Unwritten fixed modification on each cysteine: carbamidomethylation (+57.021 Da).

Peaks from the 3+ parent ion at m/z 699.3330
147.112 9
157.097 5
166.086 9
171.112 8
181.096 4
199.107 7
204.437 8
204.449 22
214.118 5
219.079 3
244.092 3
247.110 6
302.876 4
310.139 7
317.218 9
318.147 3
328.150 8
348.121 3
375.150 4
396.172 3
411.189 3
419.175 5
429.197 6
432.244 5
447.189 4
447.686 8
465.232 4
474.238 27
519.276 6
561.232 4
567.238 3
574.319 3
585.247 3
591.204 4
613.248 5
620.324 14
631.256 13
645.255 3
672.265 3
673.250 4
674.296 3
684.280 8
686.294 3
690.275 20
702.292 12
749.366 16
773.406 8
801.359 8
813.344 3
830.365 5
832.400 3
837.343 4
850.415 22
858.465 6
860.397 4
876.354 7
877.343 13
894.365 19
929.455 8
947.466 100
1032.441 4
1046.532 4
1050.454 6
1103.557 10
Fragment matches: 147.112: y1, 317.218: y3, 432.244: y4, 519.276: y5, 620.324: y6, 749.366: y7, 850.415: y8, 947.466: y9, 474.238: y9++, 1046.532: y10, 1103.557: y11, 247.110: b2, 318.147: b3, 447.189: b4, 561.232: b5, 690.275: b6, 837.343: b7, 894.365: b8, 1050.454: b10, 832.400: y8-H2O, 929.455: y9-H2O, 465.232: y9-H2O++, 672.265: b6-H2O, 673.250: b6-NH3, 830.365: b8-CH4SO, 876.354: b8-H2O, 877.343: b8-NH3, 1032.441: b10-H2O, 157.097: GV internal, 171.112: AV internal, 181.096: PT-H2O internal, 199.107: PT internal, 214.118: GVG internal, 219.079: M[Oxidation]A internal, 244.092: EN internal, 310.139: PTE-H2O internal, 328.150: PTE internal, 348.121: M[Oxidation]AE internal, 375.150: TSDA internal, 419.175: TETS internal, 429.197: PTET internal, 631.256: PTETSD internal
Peptide candidates:
1. VM[Oxidation]AENEFGVGVPTETSDAVK | 0.99
Molecular formula: C89H142N22O34S; Error: -0.4 ppm; Share of listed intensity explained: 76%; Bonds covered: 17 of 19; Precursor neutral mass: 2094.977 Da

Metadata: Source organism: Mus musculus. The peptides come from proteins digested with trypsin. How were the spectra acquired? On Q Exactive, using HCD.